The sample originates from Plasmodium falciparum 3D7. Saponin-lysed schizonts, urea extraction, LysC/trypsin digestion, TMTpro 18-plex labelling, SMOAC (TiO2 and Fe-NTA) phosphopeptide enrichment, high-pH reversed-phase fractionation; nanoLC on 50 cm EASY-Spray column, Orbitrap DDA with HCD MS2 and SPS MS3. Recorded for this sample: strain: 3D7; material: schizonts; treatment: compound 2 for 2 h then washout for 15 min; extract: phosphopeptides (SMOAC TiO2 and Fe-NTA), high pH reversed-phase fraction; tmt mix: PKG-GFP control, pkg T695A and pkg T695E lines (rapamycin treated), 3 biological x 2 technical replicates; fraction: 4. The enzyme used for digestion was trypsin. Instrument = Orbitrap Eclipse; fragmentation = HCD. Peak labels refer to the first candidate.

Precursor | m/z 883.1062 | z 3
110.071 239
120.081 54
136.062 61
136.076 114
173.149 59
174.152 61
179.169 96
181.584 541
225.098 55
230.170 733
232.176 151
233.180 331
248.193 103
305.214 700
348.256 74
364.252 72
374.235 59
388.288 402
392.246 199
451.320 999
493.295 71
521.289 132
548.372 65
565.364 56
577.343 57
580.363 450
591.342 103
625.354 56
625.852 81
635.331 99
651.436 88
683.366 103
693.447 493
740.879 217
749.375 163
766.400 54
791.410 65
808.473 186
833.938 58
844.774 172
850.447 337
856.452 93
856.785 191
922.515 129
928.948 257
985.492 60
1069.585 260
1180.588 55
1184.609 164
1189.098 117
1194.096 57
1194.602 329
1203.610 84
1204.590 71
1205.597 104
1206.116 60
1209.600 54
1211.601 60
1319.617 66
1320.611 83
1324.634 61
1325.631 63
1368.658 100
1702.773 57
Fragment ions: 451.32 (y_1+) | 580.36 (y_2+) | 693.45 (y_3+) | 808.47 (y_4+) | 922.52 (y_5+) | 1069.59 (y_6+) | 1184.61 (y_7+) | 392.25 (b_1+) | 521.29 (b_2+) | 635.33 (b_3+) | 749.38 (b_4+) | 591.34 (b_5++) | 1368.66 (y_9-H3PO4+) | 625.85 (b_6-H3PO4++) | 683.37 (b_7-H3PO4++) | 740.88 (b_8-H3PO4++) | 928.95 (b_11-H3PO4++) | 985.49 (b_12-H3PO4++) | 364.25 (a_1+) | 493.30 (a_2+) | 850.45 (p-H3PO4+++) | 120.08 (imm(F)) | 305.21 (tag ion)
Assignment: [TMTpro]-SENNK[TMTpro]S[Phospho]DDFNDIEK[TMTpro] [firm]
Modified residues: a TMTpro tag on the N-terminus, a TMTpro tag on K5, phosphorylation on S6 and a TMTpro tag on K14
Molecular formula: C91[13C]21H179N22[15N]6O42P
Monoisotopic mass: 2646.2996 Da
Error: -1.1 ppm
Matched intensity: 50%
Backbone bonds with an ion: 12 of 13
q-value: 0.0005
From protein: Protein SDA1, putative (PF3D7_0716100, Q8IBT9)
Location: 119-132
Residues whose order the peaks leave open: S6-D7